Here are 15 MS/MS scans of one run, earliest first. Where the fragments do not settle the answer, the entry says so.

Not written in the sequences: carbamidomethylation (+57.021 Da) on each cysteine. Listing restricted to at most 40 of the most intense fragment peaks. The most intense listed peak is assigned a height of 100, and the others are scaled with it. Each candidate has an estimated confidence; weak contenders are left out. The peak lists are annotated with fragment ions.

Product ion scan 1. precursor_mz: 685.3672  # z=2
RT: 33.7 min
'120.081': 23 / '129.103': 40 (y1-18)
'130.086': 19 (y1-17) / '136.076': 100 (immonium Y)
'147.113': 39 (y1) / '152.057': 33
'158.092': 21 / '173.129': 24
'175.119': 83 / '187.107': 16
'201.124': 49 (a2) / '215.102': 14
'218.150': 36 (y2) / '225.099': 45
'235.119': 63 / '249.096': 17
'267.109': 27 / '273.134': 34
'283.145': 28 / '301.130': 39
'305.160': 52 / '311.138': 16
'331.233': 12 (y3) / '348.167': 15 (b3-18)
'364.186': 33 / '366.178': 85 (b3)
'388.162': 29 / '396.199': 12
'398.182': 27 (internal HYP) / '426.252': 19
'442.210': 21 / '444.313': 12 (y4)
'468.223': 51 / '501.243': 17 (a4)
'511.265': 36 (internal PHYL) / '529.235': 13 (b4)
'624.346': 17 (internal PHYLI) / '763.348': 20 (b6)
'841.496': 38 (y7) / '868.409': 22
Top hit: VEHYPHYLIAK
Confidence: 99%
Modifications: none | Elemental formula: C66H96N16O16 | Protein match: Exported protein (PMI0754, B4EVA7)

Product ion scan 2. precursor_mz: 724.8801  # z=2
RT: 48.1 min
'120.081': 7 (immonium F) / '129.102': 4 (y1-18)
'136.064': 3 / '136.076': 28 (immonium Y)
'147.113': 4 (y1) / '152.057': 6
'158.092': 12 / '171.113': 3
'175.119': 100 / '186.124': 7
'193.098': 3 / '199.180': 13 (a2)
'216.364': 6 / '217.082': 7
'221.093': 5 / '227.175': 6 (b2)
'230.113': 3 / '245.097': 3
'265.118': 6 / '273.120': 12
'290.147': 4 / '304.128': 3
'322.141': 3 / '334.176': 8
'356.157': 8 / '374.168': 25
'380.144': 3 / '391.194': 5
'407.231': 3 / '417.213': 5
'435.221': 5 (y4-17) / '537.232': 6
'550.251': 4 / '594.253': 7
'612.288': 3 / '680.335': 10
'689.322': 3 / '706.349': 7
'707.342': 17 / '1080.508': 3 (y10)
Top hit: LIAAGFETGHAYAK
Confidence: 60%

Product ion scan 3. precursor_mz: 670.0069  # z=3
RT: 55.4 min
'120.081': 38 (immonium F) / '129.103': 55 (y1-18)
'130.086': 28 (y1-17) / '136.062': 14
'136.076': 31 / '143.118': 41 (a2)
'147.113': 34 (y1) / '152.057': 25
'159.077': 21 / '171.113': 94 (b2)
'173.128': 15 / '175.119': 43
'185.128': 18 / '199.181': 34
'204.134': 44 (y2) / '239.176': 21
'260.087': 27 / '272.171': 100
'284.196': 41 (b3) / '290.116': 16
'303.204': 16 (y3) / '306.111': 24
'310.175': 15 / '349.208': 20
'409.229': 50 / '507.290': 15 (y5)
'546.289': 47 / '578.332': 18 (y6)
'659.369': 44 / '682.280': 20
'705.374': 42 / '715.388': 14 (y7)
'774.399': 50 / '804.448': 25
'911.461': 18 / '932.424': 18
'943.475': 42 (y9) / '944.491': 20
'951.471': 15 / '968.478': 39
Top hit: VALLSGGGSGHEPMHAGFVGK
Confidence: 90%
Modifications: none | Elemental formula: C88H138N26O26S | Protein match: phosphoenolpyruvate--glycerone phosphotransferase (dhaK, B4EW90)

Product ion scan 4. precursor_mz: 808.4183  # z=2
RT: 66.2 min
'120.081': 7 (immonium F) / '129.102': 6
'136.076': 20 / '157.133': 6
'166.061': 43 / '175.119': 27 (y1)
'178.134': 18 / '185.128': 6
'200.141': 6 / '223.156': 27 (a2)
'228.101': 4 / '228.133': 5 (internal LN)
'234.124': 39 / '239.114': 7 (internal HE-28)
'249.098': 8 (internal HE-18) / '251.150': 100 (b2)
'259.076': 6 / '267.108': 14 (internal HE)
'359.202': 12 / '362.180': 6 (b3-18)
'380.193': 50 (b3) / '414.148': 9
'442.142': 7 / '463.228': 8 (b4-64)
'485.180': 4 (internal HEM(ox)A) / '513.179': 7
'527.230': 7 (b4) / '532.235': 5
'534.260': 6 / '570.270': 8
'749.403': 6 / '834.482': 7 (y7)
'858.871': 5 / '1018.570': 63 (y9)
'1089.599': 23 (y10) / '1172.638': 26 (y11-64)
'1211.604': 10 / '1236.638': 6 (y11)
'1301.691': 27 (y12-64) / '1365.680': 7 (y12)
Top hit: LHEM(ox)APSSLNFVVR
Confidence: 90%
Modifications: oxidation on M4 | Elemental formula: C71H114N20O21S | Protein match: Small-conductance mechanosensitive channel (PMI2038, B4F0Y1)

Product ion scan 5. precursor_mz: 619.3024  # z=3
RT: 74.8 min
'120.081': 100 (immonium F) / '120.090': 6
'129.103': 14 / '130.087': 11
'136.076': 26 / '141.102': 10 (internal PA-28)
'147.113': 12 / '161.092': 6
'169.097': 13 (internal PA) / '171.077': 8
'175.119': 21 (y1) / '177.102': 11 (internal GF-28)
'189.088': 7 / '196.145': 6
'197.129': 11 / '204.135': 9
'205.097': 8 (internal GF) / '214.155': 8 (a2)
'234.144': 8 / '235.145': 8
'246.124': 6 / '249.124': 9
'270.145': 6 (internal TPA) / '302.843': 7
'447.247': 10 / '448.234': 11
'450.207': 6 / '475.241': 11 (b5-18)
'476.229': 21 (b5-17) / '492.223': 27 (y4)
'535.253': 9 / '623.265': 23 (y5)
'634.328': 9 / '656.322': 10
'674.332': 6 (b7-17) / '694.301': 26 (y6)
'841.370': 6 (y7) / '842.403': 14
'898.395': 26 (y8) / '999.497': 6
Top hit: QLGGHPTPAVGFAMGMER
Confidence: 90%
Modifications: none | Elemental formula: C80H126N24O23S2 | Protein match: Histidine--tRNA ligase (hisS, B4EZT2)

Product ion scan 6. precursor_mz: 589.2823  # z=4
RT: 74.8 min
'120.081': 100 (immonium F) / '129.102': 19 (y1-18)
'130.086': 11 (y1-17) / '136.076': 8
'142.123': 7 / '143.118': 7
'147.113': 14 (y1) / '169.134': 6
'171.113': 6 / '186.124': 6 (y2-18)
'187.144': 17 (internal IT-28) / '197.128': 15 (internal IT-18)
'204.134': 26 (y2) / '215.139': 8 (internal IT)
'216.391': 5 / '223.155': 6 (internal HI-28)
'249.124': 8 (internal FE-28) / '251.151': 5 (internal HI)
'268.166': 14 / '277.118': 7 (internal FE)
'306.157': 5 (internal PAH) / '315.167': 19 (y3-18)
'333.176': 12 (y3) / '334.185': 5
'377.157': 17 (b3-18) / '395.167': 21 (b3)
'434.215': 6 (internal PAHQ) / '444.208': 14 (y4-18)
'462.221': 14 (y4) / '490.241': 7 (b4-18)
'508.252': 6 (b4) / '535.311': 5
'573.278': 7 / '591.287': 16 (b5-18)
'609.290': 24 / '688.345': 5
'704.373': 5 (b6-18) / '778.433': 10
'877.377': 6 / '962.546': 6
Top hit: EQHITIPAHQVNDDFFEEGK
Confidence: 90%
Modifications: none | Elemental formula: C104H152N28O35 | Protein match: Glutamine synthetase (glnA, B4EZI4)

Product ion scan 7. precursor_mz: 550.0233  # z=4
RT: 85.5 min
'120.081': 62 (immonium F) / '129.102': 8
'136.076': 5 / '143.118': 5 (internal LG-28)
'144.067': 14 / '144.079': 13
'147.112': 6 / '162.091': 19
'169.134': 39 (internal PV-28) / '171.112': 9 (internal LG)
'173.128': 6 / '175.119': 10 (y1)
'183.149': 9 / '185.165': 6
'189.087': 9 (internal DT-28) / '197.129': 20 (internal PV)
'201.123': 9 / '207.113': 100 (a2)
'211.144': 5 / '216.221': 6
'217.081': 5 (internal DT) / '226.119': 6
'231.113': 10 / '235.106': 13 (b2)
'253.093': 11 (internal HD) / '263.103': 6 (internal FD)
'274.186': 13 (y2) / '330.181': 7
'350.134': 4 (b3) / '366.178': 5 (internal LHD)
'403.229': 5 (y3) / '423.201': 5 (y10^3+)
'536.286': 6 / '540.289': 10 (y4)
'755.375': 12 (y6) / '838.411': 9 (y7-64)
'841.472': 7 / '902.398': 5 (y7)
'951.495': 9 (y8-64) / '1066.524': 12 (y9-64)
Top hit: SFDTPVLGLHDLM(ox)SQHEVR
Confidence: 99%
Modifications: oxidation on M13 | Elemental formula: C95H149N27O31S | Protein match: Cytochrome D ubiquinol oxidase subunit I (cydA, B4ESR3)

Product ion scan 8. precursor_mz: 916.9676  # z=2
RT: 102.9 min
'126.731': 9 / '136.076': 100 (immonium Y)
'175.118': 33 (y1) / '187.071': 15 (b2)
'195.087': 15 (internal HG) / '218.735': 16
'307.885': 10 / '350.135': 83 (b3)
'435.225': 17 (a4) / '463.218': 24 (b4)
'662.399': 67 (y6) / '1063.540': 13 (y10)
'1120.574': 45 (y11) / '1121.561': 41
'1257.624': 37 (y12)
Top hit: GEYLIHGTNADFGIGLR
Confidence: 99%
Modifications: none | Elemental formula: C82H125N23O25 | Protein match: Peptidoglycan-binding protein (PMI1410, B4EX45)

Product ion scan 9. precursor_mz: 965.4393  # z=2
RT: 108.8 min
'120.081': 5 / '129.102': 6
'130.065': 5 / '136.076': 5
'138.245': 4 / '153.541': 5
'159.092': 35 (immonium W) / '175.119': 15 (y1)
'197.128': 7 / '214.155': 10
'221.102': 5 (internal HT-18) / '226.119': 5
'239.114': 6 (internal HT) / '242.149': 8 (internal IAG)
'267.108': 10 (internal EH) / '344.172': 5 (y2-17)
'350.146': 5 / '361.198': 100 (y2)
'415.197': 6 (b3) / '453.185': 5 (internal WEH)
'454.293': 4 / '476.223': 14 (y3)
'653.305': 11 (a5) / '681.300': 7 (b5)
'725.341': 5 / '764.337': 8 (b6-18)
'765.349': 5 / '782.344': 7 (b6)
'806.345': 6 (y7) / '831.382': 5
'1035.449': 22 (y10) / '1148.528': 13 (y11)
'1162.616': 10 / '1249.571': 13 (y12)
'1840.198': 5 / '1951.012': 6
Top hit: IDWEHTIAGTSGADDWR
Confidence: 99%
Modifications: none | Elemental formula: C84H120N24O29 | Protein match: Hcp family type VI secretion system effector (hcp, B4EUE3)

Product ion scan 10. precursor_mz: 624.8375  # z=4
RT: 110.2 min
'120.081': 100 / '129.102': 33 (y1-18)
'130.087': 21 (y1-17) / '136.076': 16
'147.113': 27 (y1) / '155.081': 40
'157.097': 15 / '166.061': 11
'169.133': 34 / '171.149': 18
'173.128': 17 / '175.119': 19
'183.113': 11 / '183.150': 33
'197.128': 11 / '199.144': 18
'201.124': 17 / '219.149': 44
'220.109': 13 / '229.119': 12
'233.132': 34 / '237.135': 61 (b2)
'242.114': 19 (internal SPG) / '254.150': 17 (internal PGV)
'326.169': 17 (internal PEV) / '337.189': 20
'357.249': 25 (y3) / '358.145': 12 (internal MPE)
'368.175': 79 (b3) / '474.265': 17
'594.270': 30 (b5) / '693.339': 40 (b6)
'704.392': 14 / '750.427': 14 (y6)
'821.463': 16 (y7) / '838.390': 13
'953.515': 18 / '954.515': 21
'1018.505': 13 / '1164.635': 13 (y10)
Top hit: VHMPEVVSPGVTVTELAHQQPIK
Confidence: 90%
Modifications: none | Elemental formula: C111H182N30O33S | Protein match: Class B acid phosphatase (aphA, B4ET41)

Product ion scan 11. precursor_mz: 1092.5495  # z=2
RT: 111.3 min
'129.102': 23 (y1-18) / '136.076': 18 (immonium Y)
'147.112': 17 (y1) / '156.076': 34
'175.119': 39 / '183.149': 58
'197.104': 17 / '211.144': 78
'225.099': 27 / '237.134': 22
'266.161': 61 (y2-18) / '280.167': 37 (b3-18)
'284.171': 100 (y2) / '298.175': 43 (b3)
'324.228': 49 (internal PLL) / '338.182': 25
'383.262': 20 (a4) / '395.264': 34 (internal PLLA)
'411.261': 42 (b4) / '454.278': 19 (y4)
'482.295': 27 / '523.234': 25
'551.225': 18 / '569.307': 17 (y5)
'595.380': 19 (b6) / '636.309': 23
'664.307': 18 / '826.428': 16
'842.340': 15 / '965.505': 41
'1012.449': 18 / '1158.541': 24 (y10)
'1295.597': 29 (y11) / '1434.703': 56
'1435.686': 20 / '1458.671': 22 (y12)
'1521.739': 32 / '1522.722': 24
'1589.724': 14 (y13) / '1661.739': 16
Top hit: LSPLLAMYHAQNFEDAVHK
Confidence: 98%
Modifications: none | Elemental formula: C99H150N26O28S | Protein match: Aldehyde-alcohol dehydrogenase (adhE, B4EXR9)
Likely interfering peptide: YYSHLSPAWDGSVVYVADR [z=2] - y1 175.119, b4 551.225, b5 664.307, y9 965.505, y13 1434.703, y14 1521.739

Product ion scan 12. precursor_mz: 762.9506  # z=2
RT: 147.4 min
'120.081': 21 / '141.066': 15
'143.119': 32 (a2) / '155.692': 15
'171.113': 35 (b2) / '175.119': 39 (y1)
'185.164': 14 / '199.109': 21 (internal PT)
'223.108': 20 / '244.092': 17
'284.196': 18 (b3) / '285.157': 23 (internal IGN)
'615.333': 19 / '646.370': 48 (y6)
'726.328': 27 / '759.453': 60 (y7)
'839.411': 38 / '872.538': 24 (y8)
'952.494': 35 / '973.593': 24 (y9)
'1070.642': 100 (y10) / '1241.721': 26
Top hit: AVIGNPTLIGAIMVR
Confidence: 99%
Modifications: none | Elemental formula: C68H121N19O18S | Protein match: NADP-dependent malic enzyme (maeB, B4EY66)

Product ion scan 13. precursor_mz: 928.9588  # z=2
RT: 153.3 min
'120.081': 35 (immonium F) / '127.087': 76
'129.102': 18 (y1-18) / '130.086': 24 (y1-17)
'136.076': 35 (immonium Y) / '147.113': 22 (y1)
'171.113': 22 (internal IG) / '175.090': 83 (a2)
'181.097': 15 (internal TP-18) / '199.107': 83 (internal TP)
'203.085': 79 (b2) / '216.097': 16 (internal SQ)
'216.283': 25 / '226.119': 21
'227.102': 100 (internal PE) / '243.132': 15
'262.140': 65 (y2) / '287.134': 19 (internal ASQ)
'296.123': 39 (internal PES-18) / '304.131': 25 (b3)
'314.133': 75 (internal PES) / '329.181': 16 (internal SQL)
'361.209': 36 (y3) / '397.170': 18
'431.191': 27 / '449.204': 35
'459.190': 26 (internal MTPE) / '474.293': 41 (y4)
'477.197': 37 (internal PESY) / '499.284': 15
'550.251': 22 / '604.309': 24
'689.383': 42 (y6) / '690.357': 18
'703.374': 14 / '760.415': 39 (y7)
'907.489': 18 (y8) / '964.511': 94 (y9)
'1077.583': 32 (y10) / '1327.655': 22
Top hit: AMTPESYIGFASQLVDK
Confidence: 99%
Modifications: none | Elemental formula: C83H129N19O27S | Protein match: Adenylosuccinate lyase (purB, B4EVG0)

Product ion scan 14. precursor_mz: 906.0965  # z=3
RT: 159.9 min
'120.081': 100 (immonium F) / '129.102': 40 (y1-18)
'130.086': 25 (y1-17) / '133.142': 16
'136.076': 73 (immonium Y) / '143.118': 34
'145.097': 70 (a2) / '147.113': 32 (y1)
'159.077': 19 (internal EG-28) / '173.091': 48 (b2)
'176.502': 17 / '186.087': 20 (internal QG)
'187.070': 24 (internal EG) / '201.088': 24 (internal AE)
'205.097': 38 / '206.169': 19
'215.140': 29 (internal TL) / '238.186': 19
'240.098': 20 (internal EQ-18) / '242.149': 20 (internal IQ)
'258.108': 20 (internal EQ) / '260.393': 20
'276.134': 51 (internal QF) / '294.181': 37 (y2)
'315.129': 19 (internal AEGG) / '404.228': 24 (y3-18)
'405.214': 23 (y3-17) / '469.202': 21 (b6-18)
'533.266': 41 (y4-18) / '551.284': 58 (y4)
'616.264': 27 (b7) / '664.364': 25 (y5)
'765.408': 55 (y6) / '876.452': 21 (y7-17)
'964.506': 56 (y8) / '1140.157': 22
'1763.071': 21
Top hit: TAEGGAEYIQGIDADNFAQTLEQFK
Confidence: 90%
Modifications: none | Elemental formula: C119H178N30O43 | Protein match: tRNA/rRNA methyltransferase (PMI0401, B4EUY2)

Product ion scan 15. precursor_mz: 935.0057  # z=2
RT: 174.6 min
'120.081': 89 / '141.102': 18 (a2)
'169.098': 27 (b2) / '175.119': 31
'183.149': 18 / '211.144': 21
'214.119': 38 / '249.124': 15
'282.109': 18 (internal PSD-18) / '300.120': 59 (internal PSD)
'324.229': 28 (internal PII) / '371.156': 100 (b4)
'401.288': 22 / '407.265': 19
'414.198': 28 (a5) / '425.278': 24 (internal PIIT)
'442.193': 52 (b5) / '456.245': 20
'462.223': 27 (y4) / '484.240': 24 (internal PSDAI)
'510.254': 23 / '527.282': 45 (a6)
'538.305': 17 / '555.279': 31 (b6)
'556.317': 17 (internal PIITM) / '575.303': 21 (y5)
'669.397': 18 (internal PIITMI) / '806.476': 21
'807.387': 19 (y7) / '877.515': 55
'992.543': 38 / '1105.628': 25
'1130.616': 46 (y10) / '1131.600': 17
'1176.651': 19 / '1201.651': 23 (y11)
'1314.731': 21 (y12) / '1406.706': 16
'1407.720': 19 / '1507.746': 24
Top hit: APSDAILAPIITMIAEDK
Confidence: 99%
Modifications: none | Elemental formula: C83H141N19O27S | Protein match: Chaperone (PMI1097, B4ETM9)
Likely interfering peptide: GGVFTDDALDAYLELLR [z=2] - y1 175.119, b3 214.119, y3 401.288, y6 806.476, y7 877.515, y8 992.543, y9 1105.628

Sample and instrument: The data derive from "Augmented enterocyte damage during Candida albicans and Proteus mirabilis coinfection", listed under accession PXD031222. Species in the dataset: Candida albicans and Proteus mirabilis HI4320. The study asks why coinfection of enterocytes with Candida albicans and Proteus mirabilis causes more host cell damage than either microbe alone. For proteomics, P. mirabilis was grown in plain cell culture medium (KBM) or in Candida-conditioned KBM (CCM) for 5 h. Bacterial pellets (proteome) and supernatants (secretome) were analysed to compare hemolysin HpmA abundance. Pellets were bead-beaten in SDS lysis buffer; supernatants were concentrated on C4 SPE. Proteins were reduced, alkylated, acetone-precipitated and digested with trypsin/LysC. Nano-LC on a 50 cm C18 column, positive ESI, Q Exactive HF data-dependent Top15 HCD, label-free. Conditions of this sample: strain: HI4320; medium: KBM cell culture medium; treatment: none (unconditioned medium); time: 5 h. Digestion: trypsin. MS instrument: Q Exactive HF.